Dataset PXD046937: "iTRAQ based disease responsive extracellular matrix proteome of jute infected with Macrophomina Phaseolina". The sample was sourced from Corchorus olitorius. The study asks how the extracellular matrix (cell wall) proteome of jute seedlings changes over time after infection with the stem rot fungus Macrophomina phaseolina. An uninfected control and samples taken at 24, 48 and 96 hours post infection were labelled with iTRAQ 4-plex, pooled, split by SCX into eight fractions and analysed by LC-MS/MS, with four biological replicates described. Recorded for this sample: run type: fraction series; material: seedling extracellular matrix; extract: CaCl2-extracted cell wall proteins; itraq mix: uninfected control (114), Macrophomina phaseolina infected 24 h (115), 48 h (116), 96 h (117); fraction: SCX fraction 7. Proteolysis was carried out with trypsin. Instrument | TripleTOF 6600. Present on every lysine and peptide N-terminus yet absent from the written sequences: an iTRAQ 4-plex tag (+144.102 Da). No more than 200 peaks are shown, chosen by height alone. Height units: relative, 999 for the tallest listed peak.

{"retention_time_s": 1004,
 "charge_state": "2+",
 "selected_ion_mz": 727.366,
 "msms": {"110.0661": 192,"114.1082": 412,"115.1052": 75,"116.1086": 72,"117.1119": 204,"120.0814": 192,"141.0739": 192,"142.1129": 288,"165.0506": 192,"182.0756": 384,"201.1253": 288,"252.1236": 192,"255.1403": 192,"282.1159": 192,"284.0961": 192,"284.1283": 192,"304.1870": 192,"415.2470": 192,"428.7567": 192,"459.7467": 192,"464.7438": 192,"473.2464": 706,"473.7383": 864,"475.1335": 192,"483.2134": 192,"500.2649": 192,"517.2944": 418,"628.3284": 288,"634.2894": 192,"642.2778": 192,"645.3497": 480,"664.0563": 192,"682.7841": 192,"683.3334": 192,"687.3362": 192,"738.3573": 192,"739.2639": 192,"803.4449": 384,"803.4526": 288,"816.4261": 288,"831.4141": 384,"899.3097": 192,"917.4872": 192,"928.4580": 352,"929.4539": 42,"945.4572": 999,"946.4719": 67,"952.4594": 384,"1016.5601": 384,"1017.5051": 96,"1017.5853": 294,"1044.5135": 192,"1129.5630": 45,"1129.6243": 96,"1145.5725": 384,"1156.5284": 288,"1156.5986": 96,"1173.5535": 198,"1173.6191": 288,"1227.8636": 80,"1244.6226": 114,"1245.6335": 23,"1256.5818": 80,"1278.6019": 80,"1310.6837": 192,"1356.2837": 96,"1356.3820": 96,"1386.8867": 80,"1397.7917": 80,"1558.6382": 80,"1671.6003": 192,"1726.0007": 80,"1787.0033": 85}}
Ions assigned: y1 at 182.0756; b3 at 517.2944; b4 at 645.3497; b5 at 831.4141; b6 at 945.4572; b6^2 at 473.2464; b7 at 1044.5135; b8 at 1173.5535; b3-NH3 at 500.2649; b4-NH3 at 628.3284; b6-NH3 at 928.4580; b8-NH3 at 1156.5284; a8 at 1145.5725; reporter at 114.1082; reporter at 115.1052; reporter at 116.1086; reporter at 117.1119; b6-NH3 isotope at 929.4539; b6 isotope at 946.4719
Top hit: RSEQWNVEVY
Estimated confidence: near certain
Modifications: only the fixed ones
Formula: C62[13C]3H96N17[15N]O20
Monoisotopic mass: 1452.7119 Da
Intensity explained: 37%
Cleavages seen: 7 of 9
Protein match: Ferredoxin--NADP reductase, chloroplastic (COLO4_26135, A0A1R3HYF5)
Position in protein: 354-363
Order not shown by the fragments: R1-E3